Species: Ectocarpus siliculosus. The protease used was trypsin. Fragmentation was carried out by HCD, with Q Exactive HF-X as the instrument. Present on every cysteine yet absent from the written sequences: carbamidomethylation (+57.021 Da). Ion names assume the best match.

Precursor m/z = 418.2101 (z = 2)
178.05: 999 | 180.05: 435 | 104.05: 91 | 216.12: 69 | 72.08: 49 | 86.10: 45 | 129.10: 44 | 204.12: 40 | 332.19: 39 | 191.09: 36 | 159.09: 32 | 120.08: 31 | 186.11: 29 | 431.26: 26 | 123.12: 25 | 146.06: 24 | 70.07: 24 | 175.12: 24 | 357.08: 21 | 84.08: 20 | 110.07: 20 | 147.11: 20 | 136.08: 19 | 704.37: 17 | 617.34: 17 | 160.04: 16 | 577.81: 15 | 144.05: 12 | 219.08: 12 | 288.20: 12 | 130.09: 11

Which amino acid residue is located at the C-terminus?
Residue: lysine (K).

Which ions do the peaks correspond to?
y1 (147.11), y4 (332.19), y5 (431.26), y6 (617.34), y7 (704.37), b2 (219.08), y1-H2O (129.10), y1-NH3 (130.09), a2 (191.09), imm. V (72.08), imm. K-NH3 (84.08), imm. M (104.05), imm. W (159.09)

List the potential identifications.
MSWVGGAK
Conf.: 0.99
Could also be: none found

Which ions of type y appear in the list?
y1, y4, y5, y6 and y7.

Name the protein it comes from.
Uncharacterized protein (Esi_0010_0114, D8LC15), residues 124 to 131.

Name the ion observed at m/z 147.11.
Assignment for m/z 147.11: y1, i.e. the last residue (K), charge 1+.